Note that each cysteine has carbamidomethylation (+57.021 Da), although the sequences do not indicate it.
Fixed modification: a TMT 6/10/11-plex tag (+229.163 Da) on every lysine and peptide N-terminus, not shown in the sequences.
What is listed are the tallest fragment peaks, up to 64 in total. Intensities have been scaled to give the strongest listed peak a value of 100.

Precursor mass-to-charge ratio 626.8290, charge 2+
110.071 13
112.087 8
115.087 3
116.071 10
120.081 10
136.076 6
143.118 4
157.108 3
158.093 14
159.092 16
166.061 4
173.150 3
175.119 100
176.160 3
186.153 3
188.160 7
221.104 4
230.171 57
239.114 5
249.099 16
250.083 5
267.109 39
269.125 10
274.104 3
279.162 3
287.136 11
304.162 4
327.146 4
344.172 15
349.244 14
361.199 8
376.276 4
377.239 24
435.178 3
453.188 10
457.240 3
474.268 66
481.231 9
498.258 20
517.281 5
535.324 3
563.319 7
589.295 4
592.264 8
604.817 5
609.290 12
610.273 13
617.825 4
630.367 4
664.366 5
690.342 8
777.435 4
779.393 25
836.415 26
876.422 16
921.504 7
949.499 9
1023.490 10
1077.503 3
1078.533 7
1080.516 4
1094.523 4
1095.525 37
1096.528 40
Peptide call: FWTDGIER, secure
Modified residues: only the fixed ones; Chemical formula: C55[13C]4H86N13[15N]O16; Calculated monoisotopic mass: 1251.6451 Da; Error: -1.3 ppm; Cleavages seen: 7 of 7; Protein match: Chromophore lyase CpcT/CpeT (cpcT, Q31Q65); Residues: 138-145; Organism: Synechococcus elongatus; Precursor neutral mass: 1251.643 Da
Peaks accounted for: y1 (175.119), y2 (304.162), y4 (474.268), y5 (589.295), y6 (690.342), y7 (876.422), b1 (377.239), b2 (563.319), b3 (664.366), b4 (779.393), b5 (836.415), b6 (949.499), b7 (1078.533), y1-H2O (157.108), y1-NH3 (158.093), y2-NH3 (287.136), y4-NH3 (457.240), a1 (349.244), a2 (535.324), a6 (921.504), precursor-H2O²⁺ (617.825), int. TDG (274.104), imm. R-NH3 (112.087), imm. F (120.081), imm. W (159.092), intact tag (230.171)

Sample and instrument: Taxonomy: Synechococcus elongatus PCC 7942 = FACHB-805. Sample conditions: strain: PCC 7942; time: dawn; extract: insoluble pellet fraction. Proteolysis was carried out with trypsin. Spectra were recorded on Orbitrap Fusion Lumos using HCD fragmentation.